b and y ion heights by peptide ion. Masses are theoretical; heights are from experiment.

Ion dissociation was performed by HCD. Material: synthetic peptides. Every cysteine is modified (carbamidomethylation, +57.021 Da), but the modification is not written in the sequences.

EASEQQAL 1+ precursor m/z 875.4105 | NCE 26
132.102 4 y1
201.087 7 b2
203.139 12 y2
288.119 7 b3
331.198 32 y3
417.162 20 b4
459.256 30 y4
545.220 53 b5
588.299 5 y5
673.279 86 b6
675.331 11 y6
744.316 100 b7

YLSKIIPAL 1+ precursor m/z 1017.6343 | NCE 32
277.155 20 b2
300.192 11 y3
364.187 12 b3
413.276 7 y4
492.282 36 b4
605.366 100 b5
718.450 85 b6
741.487 2 y7
815.503 3 b7
886.540 4 b8

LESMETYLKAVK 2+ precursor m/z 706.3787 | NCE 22
243.134 50 b2
585.315 100 y10 2+
649.837 25 y11 2+
1169.623 50 y10

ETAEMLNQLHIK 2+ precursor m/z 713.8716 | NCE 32
147.113 33 y1
231.098 22 b2
260.197 35 y2
302.135 28 b3
376.724 2 y6 2+
397.256 75 y3
431.177 26 b4
433.266 7 y7 2+
498.787 14 y8 2+
510.340 35 y4
562.218 8 b5
563.308 9 y9 2+
598.826 15 y10 2+
638.398 21 y5
649.350 7 y11 2+
675.302 4 b6
752.441 99 y6
789.345 2 b7
865.525 100 y7
917.403 4 b8
996.566 87 y8
1030.487 2 b9
1125.609 43 y9
1167.546 9 b10
1196.646 39 y10
1280.630 3 b11
1297.693 1 y11

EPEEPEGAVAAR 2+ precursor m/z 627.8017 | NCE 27
175.119 3 y1
227.103 8 b2
246.156 5 y2
317.193 14 y3
356.145 4 b3
385.711 44 y8 2+
416.262 10 y4
450.233 2 y9 2+
485.188 4 b4
487.299 4 y5
544.320 23 y6
563.280 7 y11 2+
673.363 6 y7
770.416 100 y8
899.458 5 y9
1028.501 4 y10